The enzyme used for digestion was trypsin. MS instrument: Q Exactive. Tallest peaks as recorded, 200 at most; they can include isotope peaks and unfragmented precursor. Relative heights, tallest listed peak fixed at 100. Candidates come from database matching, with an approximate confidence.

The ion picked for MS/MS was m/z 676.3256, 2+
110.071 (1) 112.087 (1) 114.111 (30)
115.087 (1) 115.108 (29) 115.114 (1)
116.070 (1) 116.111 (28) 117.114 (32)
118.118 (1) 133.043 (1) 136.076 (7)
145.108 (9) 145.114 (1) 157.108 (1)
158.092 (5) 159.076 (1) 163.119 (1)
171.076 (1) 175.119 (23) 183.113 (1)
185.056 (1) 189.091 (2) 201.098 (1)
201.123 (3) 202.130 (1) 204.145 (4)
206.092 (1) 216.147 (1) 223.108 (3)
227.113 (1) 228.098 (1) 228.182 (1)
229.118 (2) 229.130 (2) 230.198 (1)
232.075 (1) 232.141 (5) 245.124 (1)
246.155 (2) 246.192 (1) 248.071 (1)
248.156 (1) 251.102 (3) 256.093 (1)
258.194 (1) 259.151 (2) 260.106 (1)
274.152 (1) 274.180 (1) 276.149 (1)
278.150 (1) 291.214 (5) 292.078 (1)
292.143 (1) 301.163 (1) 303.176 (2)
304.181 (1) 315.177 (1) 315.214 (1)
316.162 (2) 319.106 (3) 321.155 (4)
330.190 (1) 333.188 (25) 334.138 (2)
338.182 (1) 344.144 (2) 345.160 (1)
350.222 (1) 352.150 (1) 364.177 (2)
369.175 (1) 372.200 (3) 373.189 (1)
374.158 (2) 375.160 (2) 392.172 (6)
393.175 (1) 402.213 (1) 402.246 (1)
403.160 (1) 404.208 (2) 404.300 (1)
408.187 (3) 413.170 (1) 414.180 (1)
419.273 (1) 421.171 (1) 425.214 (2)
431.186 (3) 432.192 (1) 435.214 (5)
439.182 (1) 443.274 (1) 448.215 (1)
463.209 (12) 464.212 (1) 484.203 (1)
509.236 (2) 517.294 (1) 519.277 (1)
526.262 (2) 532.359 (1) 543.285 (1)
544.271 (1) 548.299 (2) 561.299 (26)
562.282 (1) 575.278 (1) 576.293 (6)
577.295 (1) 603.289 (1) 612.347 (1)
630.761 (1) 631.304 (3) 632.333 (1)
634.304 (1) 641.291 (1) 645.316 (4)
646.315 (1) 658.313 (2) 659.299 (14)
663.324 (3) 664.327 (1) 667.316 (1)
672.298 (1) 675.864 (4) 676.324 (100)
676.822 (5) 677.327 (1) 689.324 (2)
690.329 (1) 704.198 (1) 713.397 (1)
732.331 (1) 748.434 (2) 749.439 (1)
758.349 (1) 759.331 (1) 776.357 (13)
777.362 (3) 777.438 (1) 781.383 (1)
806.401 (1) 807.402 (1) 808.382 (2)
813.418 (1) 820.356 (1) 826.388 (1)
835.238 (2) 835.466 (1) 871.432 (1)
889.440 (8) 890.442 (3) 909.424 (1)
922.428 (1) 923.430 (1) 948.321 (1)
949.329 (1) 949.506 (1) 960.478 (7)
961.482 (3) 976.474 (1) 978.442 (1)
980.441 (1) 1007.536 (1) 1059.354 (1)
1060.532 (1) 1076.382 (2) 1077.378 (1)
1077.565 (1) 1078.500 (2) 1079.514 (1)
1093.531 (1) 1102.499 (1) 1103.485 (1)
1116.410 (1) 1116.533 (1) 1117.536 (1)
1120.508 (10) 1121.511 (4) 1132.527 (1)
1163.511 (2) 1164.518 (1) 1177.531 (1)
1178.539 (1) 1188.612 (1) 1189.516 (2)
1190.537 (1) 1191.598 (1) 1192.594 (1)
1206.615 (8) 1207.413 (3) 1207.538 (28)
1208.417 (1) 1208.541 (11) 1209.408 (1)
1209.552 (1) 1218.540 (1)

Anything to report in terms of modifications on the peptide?
Yep: an iTRAQ 4-plex tag on the N-terminus and carbamidomethylation on C2.

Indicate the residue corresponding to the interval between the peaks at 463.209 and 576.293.
Taking the difference yields 113.084, in agreement with leucine or isoleucine (L/I), residue mass 113.084.

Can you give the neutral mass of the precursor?
1350.637 Da, i.e. (m/z − 1.00728) × 2.

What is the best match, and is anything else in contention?
[iTRAQ4plex]-SC[Carbamidomethyl]AISYTSYR (prob. 99%)

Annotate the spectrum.
imm. R-NH3 at 112.09, reporter ion at 114.11, reporter ion at 115.11, reporter ion at 115.11, reporter ion at 116.11, reporter ion at 117.11, reporter ion 13C at 118.12, imm. C(cam) at 133.04, imm. Y at 136.08, tag ion at 145.11, y1-H2O at 157.11, y1-NH3 at 158.09, y1 at 175.12, a1 at 204.15, b1 at 232.14, y2-NH3 at 321.16, SYT-H2O internal at 334.14, y2 at 338.18, C[Carbamidomethyl]AI internal at 345.16, SYT internal at 352.15, a2 at 364.18, b2-H2O at 374.16, b2 at 392.17, b2 13C at 393.18, y3-NH3 at 408.19, y3 at 425.21, C[Carbamidomethyl]AIS internal at 432.19, a3 at 435.21, SYTS internal at 439.18, b3 at 463.21, b3 13C at 464.21, y4-NH3 at 509.24, y4 at 526.26, a4 at 548.30, b4 at 576.29, b4 13C at 577.30, b5-H2O at 645.32, b5-H2O 13C at 646.32, b5 at 663.32, b5 13C at 664.33, parent-H2O++ at 667.32, y5-NH3 at 672.30, parent++ at 676.32, parent++ 13C at 676.82, parent++ 13C2 at 677.33, y5 at 689.32, y5 13C at 690.33, y6-H2O at 758.35, y6-NH3 at 759.33, y6 at 776.36, y6 13C at 777.36, b6-H2O at 808.38, b6 at 826.39, y7-H2O at 871.43, y7 at 889.44, y7 13C at 890.44, b7-H2O at 909.42, y8 at 960.48, y8 13C at 961.48, y9-H2O at 1102.50, y9-NH3 at 1103.49, y9 at 1120.51, y9 13C at 1121.51, b9 at 1177.53, b9 13C at 1178.54